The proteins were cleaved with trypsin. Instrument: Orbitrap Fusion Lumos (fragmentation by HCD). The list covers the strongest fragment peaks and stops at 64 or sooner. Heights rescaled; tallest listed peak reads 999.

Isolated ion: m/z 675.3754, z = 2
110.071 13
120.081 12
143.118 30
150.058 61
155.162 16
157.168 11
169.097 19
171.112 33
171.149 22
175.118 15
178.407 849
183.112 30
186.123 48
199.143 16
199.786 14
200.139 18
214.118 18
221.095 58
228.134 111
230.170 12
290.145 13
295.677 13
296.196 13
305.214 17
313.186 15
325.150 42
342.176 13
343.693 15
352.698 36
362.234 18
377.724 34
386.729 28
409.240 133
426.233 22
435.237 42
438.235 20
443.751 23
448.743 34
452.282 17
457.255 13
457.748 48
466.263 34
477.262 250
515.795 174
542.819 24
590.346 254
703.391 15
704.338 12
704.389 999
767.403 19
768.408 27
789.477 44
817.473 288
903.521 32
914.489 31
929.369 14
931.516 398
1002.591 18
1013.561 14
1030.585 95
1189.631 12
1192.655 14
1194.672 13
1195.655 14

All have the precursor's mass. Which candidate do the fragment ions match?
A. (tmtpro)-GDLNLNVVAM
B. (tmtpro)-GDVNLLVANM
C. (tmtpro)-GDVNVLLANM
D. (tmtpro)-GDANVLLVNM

Option: A; peptide: (tmtpro)-GDLNLNVVAM.

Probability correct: 99%
Interpreted peaks: 143.118: int VA-CO; 150.058: y1; 171.112: int VA; 171.149: int VV-CO; 186.123: int NV-CO; 199.143: int VV; 200.139: int LN-CO; 214.118: int NV; 221.095: y2; 228.134: int LN; 305.214: tag ion; 313.186: int NVV; 342.176: int NLN; 362.234: b1; 477.262: b2; 590.346: b3; 704.389: b4; 789.477: a5; 817.473: b5; 903.521: a6; 914.489: b6-NH3; 931.516: b6; 1002.591: a7; 1013.561: b7-NH3; 1030.585: b7